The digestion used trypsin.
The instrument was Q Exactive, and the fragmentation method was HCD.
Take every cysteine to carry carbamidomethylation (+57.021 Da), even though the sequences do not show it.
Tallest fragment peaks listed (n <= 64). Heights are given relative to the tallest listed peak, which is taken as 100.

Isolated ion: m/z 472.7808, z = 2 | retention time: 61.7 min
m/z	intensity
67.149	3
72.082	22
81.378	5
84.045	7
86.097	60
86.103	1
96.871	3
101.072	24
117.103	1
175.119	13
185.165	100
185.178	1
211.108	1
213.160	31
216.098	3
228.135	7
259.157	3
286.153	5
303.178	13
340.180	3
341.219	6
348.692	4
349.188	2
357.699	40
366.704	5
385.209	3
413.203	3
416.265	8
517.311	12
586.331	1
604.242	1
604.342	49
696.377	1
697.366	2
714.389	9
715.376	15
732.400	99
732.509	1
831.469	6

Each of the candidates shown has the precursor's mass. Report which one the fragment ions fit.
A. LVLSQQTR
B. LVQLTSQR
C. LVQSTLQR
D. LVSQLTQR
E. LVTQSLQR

C

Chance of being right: 99%
Fragment annotation: 185.165 -> a2, 732.400 -> y6, 86.097 -> immonium L/I, 604.342 -> y5, 357.699 -> y6-H2O++, 213.160 -> b2, 101.072 -> immonium Q, 72.082 -> immonium V, 715.376 -> y6-NH3, 175.119 -> y1, 303.178 -> y2, 517.311 -> y4, 714.389 -> y6-H2O, 416.265 -> y3, 84.045 -> immonium Q-NH3, 228.135 -> internal-VQ, 831.469 -> y7, 341.219 -> b3, 366.704 -> y6++, 286.153 -> y2-NH3, 216.098 -> internal-QS, 259.157 -> y4++, 586.331 -> y5-H2O